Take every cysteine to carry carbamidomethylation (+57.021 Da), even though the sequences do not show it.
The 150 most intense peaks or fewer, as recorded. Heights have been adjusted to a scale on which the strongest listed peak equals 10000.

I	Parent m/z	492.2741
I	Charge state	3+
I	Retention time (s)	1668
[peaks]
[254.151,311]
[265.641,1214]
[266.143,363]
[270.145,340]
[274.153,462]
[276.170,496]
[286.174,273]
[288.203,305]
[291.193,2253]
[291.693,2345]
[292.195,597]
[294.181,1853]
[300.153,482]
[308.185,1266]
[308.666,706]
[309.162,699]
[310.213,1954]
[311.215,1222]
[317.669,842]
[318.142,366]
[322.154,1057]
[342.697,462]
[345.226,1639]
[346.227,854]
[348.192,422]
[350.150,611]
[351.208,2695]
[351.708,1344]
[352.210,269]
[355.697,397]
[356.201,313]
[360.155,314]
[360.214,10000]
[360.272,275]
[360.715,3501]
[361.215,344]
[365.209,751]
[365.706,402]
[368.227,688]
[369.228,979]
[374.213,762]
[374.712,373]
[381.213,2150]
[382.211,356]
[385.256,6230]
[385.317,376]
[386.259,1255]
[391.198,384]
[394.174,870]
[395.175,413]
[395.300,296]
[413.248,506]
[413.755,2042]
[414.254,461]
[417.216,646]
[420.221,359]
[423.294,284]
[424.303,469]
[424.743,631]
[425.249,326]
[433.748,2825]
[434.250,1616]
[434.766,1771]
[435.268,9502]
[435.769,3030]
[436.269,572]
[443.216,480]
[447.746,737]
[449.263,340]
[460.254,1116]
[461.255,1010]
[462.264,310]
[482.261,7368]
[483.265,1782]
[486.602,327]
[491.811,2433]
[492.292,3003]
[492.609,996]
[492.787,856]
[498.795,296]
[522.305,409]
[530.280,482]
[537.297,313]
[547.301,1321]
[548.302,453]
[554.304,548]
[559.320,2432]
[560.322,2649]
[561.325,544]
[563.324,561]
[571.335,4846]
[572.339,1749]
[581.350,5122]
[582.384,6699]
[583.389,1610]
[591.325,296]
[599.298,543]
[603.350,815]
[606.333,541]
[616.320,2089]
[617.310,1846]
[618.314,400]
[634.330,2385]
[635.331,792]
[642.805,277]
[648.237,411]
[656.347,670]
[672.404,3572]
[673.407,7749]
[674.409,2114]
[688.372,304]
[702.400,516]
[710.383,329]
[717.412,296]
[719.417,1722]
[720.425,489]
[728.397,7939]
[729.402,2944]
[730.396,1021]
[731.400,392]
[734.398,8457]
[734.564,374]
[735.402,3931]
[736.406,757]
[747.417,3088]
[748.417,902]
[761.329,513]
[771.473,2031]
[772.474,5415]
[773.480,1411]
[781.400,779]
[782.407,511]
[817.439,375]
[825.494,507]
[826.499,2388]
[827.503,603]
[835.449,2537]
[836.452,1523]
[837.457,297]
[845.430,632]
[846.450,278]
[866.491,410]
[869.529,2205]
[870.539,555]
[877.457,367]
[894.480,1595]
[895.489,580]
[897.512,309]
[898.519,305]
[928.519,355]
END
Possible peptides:
* KRFDSIFVTSFK - 0.99
Mods: none | Calculated mass: 1473.7980 Da | Stretches of unproven order: K1-D4, F11-K12
Marked peaks:
y2 294.18
y3 381.21
y4 482.26
y6 728.40
y8 928.52
b4 547.30
b4++ 274.15
b5 634.33
b5++ 317.67
b6 747.42
b6++ 374.21
b7 894.48
b7++ 447.75
b10++ 591.33
y2-H2O 276.17
y5-H2O 563.32
y6-H2O 710.38
y6-H2O++ 355.70
b4-NH3 530.28
b4-NH3++ 265.64
b5-H2O 616.32
b5-NH3 617.31
b5-H2O++ 308.67
b6-NH3 730.40
b6-H2O++ 365.21
b7-NH3 877.46
b11-NH3++ 656.35
a5 606.33
a6 719.42
a7 866.49
precursor-NH3+++ 486.60
int(SIF) 348.19
b4-NH3++ iso1 266.14
y6-H2O++ iso1 356.20
b6++ iso1 374.71
y4 iso1 483.27
b4 iso1 548.30
b5-NH3 iso1 618.31
b5 iso1 635.33
a6 iso1 720.43
y6 iso1 729.40
b6-NH3 iso1 731.40
b6 iso1 748.42
b7 iso1 895.49
Likely interfering peptide: LPVLVDLGR/2 at m/z 491.31, with b3 310.21, y3 345.23, b4 423.29, y4 460.25, y5 559.32, y6 672.40, y7 771.47

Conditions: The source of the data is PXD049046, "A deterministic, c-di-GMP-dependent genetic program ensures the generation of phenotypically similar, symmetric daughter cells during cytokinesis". The sample originates from Myxococcus xanthus. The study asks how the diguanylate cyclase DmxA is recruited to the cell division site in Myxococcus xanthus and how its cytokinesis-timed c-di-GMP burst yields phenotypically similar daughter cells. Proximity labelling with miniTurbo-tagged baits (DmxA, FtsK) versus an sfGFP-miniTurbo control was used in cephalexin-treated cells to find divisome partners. Conditions of this sample: material: cells; treatment: biotin 100 µM and cephalexin 35 µg/ml; time: 4 h; medium: 1% CTT liquid medium; extract: streptavidin enrichment of biotinylated proteins, on-bead tryptic digest. The digesting enzyme was trypsin. Instrument: Orbitrap Exploris 480; fragmentation: HCD.